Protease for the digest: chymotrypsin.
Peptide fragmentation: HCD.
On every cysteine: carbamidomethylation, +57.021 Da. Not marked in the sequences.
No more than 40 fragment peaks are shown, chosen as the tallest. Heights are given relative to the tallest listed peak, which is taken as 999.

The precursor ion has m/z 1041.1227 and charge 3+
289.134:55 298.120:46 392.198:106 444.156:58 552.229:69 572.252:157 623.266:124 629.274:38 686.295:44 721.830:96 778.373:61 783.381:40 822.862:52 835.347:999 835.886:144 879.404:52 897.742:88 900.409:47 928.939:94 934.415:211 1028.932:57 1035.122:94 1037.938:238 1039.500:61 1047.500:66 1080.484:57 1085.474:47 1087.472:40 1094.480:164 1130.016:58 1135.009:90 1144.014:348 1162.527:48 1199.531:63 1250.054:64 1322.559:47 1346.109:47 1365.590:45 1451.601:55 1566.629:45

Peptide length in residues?
Peptide length = 26 residues.

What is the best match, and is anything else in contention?
#1 EWDPVRQQCKDIDECDIVPDACKGGM (confidence 99%)

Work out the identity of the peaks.
internal CK	289.134
b2-18	298.120
y4	392.198
internal PDAC	444.156
y5	552.229
internal PDACK	572.252
y6	623.266
internal PDACKG	629.274
b11^2	721.830
b12^2	778.373
b6	783.381
y8	835.347
b13^2	835.886
y23^3	897.742
b14^2	900.409
y9	934.415
b16-18^2	1028.932
parent-18^3	1035.122
b16^2	1037.938
b8	1039.500
y10	1047.500
b17-18^2	1085.474
b17^2	1094.480
b18-18^2	1135.009
b18^2	1144.014
y11	1162.527
b9	1199.531
b20^2	1250.054
y12	1322.559
y23^2	1346.109
b22^2	1365.590
y13	1451.601
y14	1566.629